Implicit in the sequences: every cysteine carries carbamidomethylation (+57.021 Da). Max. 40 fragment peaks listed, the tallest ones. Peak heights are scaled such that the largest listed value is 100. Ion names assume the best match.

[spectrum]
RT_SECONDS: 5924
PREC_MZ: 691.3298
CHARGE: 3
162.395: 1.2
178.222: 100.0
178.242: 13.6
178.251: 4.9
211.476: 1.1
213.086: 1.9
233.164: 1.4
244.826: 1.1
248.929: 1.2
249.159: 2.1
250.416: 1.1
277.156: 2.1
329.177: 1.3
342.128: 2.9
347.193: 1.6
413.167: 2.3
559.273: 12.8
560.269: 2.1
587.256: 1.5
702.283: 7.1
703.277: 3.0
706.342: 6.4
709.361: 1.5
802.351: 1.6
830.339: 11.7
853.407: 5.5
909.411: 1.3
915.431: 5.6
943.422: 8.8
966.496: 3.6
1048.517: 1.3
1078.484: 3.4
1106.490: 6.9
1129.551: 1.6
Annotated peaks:
* 347.193 = y3 +EAK
* 559.273 = y5 +PD
* 706.342 = y6 +F
* 853.407 = y7 +F
* 966.496 = y8 +I
* 1129.551 = y9 +Y
* 587.256 = b5
* 702.283 = b6 +D
* 830.339 = b7 +Q
* 943.422 = b8 +L
* 1106.490 = b9 +Y
* 915.431 = a8
* 342.128 = PDE internal
* 413.167 = PDEA internal
Assignment: RNDNSDQLYIFFPDEAK (secure, 99%)
Modifications: none | Explained intensity: 35% | Cleavages seen: 9 of 16 | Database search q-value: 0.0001 | Measured neutral mass: 2070.968 Da | Stretches of unproven order: R1-S5, P13-D14, E15-K17

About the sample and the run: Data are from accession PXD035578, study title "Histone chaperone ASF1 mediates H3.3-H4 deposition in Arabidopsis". Material from Arabidopsis thaliana was analysed. Sample details: strain: Col-0; method: IP-MS, 140 min gradient, Orbitrap. Protein digestion was performed with trypsin. Spectra were acquired by HCD fragmentation.